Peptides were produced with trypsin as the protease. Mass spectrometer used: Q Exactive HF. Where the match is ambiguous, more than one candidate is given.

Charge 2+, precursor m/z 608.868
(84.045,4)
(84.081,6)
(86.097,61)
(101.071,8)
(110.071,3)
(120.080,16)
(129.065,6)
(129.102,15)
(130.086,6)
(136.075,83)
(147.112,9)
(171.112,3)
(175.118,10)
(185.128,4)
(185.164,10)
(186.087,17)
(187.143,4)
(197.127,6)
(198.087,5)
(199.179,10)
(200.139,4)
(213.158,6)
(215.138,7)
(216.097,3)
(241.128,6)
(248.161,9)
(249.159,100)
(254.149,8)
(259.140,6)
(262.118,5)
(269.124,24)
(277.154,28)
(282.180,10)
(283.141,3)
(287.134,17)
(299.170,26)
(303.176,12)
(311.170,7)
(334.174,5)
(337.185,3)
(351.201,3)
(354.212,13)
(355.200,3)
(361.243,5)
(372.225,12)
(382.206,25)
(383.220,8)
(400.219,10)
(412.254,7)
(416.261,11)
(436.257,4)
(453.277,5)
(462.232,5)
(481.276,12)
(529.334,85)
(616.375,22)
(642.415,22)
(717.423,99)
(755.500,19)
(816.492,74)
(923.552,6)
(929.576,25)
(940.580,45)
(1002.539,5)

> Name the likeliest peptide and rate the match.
{"YLGQLIPAITK": "99%"}

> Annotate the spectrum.
imm(Q-NH3) 84.045 | imm(K-NH3) 84.081 | imm(L/I) 86.097 | imm(Q) 101.071 | y1-H2O 129.102 | y1-NH3 130.086 | imm(Y) 136.075 | y1 147.112 | int LG 171.112 | int AI 185.128 | int IT-CO 187.143 | int IT-H2O 197.127 | int IT 215.138 | y2 248.161 | a2 249.159 | b2-H2O 259.140 | b2 277.154 | int IPA 282.180 | int LGQ 299.170 | b3 334.174 | y3 361.243 | int LGQL 412.254 | b4 462.232 | y5 529.334 | y6 642.415 | y7 755.500 | y9-NH3 923.552 | y9 940.580
Probable second peptide in the scan: AGGTLVTSLLGAR (2+, m/z 608.36): b2 129.065 | y1 175.118 | b3 186.087 | b4 287.134 | y3 303.176 | b5 400.219 | y4 416.261 | y6 616.375 | y7 717.423 | y8 816.492 | y9 929.576